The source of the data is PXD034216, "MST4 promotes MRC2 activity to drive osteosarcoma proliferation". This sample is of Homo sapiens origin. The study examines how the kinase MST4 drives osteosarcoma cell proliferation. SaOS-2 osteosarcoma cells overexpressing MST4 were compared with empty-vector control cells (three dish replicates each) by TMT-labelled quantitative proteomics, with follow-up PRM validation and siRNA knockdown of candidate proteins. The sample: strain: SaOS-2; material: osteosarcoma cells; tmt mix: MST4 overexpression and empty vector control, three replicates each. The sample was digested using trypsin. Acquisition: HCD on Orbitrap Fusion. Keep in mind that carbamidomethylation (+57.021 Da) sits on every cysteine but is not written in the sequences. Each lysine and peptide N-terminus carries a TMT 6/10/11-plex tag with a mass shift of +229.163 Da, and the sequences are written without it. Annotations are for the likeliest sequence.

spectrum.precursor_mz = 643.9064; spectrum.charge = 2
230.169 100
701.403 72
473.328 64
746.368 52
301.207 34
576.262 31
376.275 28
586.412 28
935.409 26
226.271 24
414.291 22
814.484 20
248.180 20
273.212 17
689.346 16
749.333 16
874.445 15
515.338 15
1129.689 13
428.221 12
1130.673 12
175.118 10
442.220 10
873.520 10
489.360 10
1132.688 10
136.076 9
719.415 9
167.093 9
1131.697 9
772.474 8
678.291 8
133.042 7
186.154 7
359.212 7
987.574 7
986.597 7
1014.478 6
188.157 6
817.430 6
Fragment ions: 376.275: y1+ +K, 473.328: y2+ +P, 586.412: y3+ +L, 772.474: y5+ +AD, 873.520: y6+ +T, 986.597: y7+ +L, 301.207: b1+ +A, 414.291: b2+ +L, 515.338: b3+ +T, 701.403: b5+ +AD, 814.484: b6+ +L, 273.212: a1+, 230.169: tag ion
ID: ALTADLPK (0.99)
PTMs: only the fixed ones; Formula: C53[13C]8H105N11[15N]2O16; Monoisotopic mass: 1285.8011 Da; Share of listed intensity explained: 54%; Bonds covered: 6 of 7; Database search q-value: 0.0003; Observed mass: 1285.798 Da